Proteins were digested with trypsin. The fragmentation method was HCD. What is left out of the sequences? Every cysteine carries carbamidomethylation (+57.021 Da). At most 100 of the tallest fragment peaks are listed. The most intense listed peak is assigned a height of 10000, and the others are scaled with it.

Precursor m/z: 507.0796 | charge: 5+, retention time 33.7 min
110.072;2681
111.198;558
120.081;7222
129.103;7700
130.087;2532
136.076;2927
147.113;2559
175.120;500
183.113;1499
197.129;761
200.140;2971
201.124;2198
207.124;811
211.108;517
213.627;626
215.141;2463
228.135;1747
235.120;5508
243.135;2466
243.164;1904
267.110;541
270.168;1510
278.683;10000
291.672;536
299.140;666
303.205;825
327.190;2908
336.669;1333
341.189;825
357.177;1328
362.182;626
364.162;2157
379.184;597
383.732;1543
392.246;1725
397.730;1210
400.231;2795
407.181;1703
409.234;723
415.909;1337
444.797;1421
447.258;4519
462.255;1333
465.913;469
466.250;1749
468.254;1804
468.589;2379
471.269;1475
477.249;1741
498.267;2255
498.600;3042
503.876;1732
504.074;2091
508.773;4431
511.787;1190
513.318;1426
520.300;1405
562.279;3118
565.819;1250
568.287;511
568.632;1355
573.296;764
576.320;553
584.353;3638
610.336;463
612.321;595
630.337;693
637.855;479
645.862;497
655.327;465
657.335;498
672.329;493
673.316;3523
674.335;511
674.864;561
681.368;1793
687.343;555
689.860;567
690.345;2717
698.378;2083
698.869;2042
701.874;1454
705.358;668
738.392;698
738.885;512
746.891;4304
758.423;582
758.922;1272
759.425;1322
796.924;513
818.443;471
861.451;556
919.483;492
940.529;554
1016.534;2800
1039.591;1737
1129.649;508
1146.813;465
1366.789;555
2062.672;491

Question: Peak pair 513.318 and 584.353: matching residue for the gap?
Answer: The match is alanine (A): gap 71.035, residue mass 71.037.

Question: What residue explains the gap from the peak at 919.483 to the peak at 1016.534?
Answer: They sit 97.051 apart, and that matches proline (P) (residue mass 97.053).

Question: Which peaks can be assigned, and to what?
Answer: 110.072 -> immonium H; 129.103 -> y1-H2O; 130.087 -> y1-NH3; 147.113 -> y1; 303.205 -> y3; 336.669 -> y7-H2O(2+); 341.189 -> b6-NH3(2+); 357.177 -> int. NLE; 364.162 -> int. PHE; 397.730 -> b7-NH3(2+); 400.231 -> b3; 447.258 -> y5; 462.255 -> b8-NH3(2+); 465.913 -> y13(3+); 468.254 -> b12(3+); 468.589 -> b12(3+)+i; 477.249 -> int. PHEL; 498.267 -> y14(3+); 498.600 -> y14(3+)+i; 508.773 -> y10(2+); 511.787 -> b9-NH3(2+); 513.318 -> b4; 520.300 -> b9(2+); 562.279 -> y6; 584.353 -> b5; 672.329 -> y7-H2O; 673.316 -> y7-NH3; 681.368 -> b6-NH3; 689.860 -> y13-NH3(2+); 690.345 -> y7; 698.378 -> y13(2+); 701.874 -> b12(2+); 738.392 -> y14-NH3(2+); 746.891 -> y14(2+); 758.423 -> b13(2+); 818.443 -> y8; 919.483 -> y9; 940.529 -> b8; 1016.534 -> y10; 1039.591 -> b9

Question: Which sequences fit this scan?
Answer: {"RKDLANLEVPHELPTKQDGSGVK": "99%"}

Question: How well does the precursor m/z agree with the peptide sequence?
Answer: Compared with the calculated m/z (507.0773), the error amounts to +4.4 ppm.

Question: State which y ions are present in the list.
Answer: y1, y3, y5, y6, y7, y8, y9, y10, y13 and y14.

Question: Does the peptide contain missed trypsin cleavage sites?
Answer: Missed cleavages: 3; C-terminal to R1, K2 and K16.